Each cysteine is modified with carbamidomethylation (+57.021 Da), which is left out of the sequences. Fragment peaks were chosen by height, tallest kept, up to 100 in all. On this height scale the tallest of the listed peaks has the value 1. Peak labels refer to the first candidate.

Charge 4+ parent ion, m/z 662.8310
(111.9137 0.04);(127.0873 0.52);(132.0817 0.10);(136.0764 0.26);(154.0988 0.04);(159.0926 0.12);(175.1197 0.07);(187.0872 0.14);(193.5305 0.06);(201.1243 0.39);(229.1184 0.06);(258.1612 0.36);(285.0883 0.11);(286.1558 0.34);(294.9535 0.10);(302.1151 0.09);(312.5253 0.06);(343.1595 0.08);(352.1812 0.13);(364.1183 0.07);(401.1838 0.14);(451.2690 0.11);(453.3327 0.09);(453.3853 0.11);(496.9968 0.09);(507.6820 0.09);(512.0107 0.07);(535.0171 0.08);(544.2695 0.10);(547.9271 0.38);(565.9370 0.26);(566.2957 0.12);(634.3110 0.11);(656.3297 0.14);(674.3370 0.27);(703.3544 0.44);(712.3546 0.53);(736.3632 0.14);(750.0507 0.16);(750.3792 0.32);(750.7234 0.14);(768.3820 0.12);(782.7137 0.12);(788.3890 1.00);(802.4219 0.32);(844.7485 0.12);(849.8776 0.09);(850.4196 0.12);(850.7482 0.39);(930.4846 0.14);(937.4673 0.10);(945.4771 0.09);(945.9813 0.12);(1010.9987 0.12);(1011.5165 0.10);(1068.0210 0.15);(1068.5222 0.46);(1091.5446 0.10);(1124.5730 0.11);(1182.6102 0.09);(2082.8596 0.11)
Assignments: 175.1197 -> y_1 +R | 451.2690 -> y_3 +YL | 566.2957 -> y_4 +D | 703.3544 -> y_5 +H | 352.1812 -> y_5²⁺ | 802.4219 -> y_6 +V | 930.4846 -> y_7 +Q | 945.4771 -> y_15²⁺ | 1010.9987 -> y_16²⁺ +M | 674.3370 -> y_16³⁺ | 1068.0210 -> y_17²⁺ +N | 712.3546 -> y_17³⁺ | 1124.5730 -> y_18²⁺ +L | 750.0507 -> y_18³⁺ | 788.3890 -> y_19³⁺ +D | 850.4196 -> y_20³⁺ +W | 286.1558 -> b_2 +VW | 401.1838 -> b_3 +D | 258.1612 -> a_2 | 201.1243 -> int. DL-CO | 229.1184 -> int. DL | 302.1151 -> int. WD | 136.0764 -> imm. Y | 159.0926 -> imm. W | 750.3792 -> y_18³⁺ M+1 | 945.9813 -> y_15²⁺ M+1
Proposed peptide: VWDLNMEARPIETYQVHDYLR (very high)
Mods: none | Elemental formula: C119H178N32O35S | Theoretical neutral mass: 2647.2853 Da | Mass error: +3.6 ppm | Share of listed intensity explained: 55% | Species: Homo sapiens | Measured neutral mass: 2647.295 Da

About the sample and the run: Source organism: Homo sapiens. Digested with trypsin. Method used for fragmentation: HCD.